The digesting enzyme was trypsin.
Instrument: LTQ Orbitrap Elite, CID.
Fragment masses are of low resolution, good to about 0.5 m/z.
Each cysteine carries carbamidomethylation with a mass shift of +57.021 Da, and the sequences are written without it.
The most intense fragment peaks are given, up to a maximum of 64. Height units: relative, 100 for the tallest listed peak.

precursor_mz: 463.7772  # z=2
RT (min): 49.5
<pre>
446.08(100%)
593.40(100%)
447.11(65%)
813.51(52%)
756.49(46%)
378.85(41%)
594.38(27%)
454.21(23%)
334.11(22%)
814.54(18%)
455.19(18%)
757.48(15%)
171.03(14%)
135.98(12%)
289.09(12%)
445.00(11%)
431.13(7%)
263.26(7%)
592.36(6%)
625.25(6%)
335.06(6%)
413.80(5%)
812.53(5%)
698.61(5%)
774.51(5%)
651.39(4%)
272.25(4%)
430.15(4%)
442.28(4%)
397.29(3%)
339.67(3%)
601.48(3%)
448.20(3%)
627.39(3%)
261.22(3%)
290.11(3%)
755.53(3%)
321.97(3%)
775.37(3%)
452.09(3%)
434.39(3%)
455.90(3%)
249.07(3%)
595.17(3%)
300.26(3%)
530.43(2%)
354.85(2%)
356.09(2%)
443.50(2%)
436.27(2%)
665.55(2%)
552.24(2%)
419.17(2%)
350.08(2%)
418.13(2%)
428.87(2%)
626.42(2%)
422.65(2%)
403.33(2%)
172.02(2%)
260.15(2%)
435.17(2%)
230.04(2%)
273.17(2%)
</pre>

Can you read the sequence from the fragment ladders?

The precursor at m/z 463.7772 with charge 2+ has a neutral mass of 925.540 Da.

Reading the y ions from the C-terminus, with water plus a proton (19.018) as the start:
y? 397.29: +378.27 = a stretch that the mass alone does not identify
y? 593.40: +196.11 = perhaps P + V (order unknown)
y? 756.49: +163.09 = Y
y? 813.51: +57.02 = G
Interval from the last y ion to the full peptide (MH+): 113.04 = L/I

b series, read from the N-terminus, starting from a proton (1.007):
b2 171.03: +170.02 = perhaps A + V, or G + L/I (order unknown)
b3 334.11: +163.08 = Y
b4 431.13: +97.02 = P
b5 530.43: +99.30 = V
b7 774.51: +244.08 = perhaps D + E, or F + P, or L/I + M, or M(+15.99) + P (order unknown)
From the last b ion up to MH+ less water: 134.03 = a stretch that the mass alone does not identify

Sequence with mass gaps: LGYPV[244.08][134.03]. I and L are not distinguished.

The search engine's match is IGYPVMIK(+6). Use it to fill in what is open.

MI weighs 244.125, for the gap of 244.08.
K(+6) weighs 134.115, for the gap of 134.03.
Total: 925.540 Da calculated, 925.540 Da from the precursor.

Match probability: 0.99
Marked peaks:
- y3+, 397.29
- y5+, 593.40
- y6+, 756.49
- y6++, 378.85
- y7+, 813.51
- b2+, 171.03
- b3+, 334.11
- b4+, 431.13
- b5+, 530.43
- b7+, 774.51
- imm(Y), 135.98
- y5+ isotope, 594.38
- y6+ isotope, 757.48
- b7+ isotope, 775.37
- y7+ isotope, 814.54